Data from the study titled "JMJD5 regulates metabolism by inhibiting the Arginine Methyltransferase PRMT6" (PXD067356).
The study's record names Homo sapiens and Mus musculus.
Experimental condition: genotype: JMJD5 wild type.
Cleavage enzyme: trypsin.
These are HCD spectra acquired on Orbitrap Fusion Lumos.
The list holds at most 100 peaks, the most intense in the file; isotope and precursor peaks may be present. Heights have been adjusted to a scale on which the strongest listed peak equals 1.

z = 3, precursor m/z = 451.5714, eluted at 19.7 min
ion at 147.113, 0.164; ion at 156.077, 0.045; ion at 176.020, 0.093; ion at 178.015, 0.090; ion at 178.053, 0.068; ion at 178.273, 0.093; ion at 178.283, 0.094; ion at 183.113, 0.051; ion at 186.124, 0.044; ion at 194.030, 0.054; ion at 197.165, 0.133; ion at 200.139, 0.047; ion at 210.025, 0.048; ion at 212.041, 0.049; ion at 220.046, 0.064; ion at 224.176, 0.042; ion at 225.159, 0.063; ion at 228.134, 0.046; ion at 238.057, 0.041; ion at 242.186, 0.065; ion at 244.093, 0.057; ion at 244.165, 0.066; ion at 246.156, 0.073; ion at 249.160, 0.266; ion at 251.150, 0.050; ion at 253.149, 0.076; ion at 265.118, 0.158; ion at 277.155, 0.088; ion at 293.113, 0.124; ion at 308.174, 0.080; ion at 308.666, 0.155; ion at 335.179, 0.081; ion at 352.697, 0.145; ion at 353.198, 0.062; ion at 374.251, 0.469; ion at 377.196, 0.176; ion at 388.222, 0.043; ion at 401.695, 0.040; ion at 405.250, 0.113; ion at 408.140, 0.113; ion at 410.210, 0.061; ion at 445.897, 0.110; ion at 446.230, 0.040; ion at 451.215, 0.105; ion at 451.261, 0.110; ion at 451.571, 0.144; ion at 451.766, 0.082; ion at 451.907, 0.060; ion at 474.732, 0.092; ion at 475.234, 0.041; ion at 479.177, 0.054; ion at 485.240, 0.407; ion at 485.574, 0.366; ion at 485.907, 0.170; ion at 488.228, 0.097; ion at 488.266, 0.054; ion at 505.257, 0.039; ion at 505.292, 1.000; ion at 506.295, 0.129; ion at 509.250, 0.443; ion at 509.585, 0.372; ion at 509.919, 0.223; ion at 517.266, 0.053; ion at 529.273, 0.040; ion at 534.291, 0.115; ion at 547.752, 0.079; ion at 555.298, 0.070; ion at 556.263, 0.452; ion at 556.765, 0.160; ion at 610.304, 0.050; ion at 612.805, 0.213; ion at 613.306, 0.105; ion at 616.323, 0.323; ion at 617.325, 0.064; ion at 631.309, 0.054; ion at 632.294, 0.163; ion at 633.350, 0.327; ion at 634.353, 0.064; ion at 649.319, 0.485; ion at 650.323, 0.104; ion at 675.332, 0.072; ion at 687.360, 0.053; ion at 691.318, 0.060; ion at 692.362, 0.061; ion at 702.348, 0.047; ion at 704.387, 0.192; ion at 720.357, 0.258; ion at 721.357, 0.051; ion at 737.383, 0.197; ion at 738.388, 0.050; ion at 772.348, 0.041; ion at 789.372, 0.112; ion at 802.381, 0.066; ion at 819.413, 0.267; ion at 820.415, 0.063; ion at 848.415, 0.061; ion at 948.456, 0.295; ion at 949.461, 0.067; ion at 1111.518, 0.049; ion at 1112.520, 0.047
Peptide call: KLYEDAQMARK, probability 99%
Elemental formula: C58H97N17O18S | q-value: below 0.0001 | Stretches of unproven order: A9-R10
Fragment ions: 505.292 (y(4)) | 649.319 (b(5)) | 374.251 (y(3)) | 556.263 (y(9)^2) | 633.350 (y(5)) | 616.323 (y(5)-17) | 948.456 (y(8)) | 819.413 (y(7)) | 249.160 (internal LY-28) | 720.357 (b(6)) | 612.805 (y(10)^2) | 704.387 (y(6)) | 147.113 (y(1)) | 632.294 (b(5)-17) | 556.765 (y(9)^2 isotope) | 265.118 (internal YE-28) | 308.666 (y(5)-17^2) | 352.697 (y(6)^2) | 451.571 (p^3) | 506.295 (a(4)) | 293.113 (internal YE) | 534.291 (b(4)) | 405.250 (b(3)) | 408.140 (internal YED) | 445.897 (p-17^3) | 613.306 (y(10)^2 isotope) | 650.323 (b(5) isotope) | 474.732 (y(8)^2) | 277.155 (internal LY) | 547.752 (y(9)-17^2) | 253.149 (y(4)^2) | 949.461 (y(8) isotope) | 802.381 (y(7)-17) | 242.186 (b(2)) | 617.325 (y(5)-17 isotope) | 634.353 (y(5) isotope) | 225.159 (b(2)-17) | 820.415 (a(7)) | 353.198 (y(6)^2 isotope) | 410.210 (y(7)^2) | 692.362 (a(6)) | 848.415 (b(7)) | 451.907 (p^3 isotope) | 488.266 (y(4)-17) | 479.177 (internal YEDA) | 631.309 (b(5)-18) | 517.266 (b(4)-17) | 687.360 (y(6)-17) | 721.357 (b(6) isotope) | 1111.518 (y(9)) | 1112.520 (y(9) isotope) | 702.348 (b(6)-18) | 388.222 (b(3)-17) | 224.176 (b(2)-18) | 475.234 (y(8)^2 isotope) | 401.695 (y(7)-17^2) | 446.230 (p-17^3 isotope)